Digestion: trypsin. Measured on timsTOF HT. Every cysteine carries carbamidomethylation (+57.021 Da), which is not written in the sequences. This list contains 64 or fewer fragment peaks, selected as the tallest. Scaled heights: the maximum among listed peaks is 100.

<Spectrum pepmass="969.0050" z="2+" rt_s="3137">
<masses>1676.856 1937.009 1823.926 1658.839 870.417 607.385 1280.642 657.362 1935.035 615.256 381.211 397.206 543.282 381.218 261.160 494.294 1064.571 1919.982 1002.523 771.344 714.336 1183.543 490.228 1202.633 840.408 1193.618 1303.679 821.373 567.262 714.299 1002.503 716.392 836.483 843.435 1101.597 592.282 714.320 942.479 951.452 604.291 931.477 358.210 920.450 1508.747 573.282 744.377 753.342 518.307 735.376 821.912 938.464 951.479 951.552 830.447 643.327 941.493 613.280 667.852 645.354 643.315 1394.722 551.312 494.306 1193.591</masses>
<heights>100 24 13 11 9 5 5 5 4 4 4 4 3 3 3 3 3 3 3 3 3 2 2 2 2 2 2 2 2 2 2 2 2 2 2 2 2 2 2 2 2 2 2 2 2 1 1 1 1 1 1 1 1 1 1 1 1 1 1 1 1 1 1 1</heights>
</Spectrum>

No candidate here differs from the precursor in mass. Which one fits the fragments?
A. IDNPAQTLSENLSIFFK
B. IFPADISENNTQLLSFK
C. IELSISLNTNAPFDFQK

Selected: B, IFPADISENNTQLLSFK. The b and y ions that match come to 2 for A, 13 for B and 1 for C.

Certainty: near certain
Peak identities:
b_2: 261.16
b_3: 358.21
y_3: 381.21
internal PADI: 397.21
y_4: 494.29
y_5: 607.39
internal PADISE: 613.28
b_6: 657.36
y_7: 836.48
y_9: 1064.57
y_10: 1193.62
y_11: 1280.64
y_13: 1508.75
y_15-H2O: 1658.84
y_15: 1676.86
y_16: 1823.93
precursor: 1937.01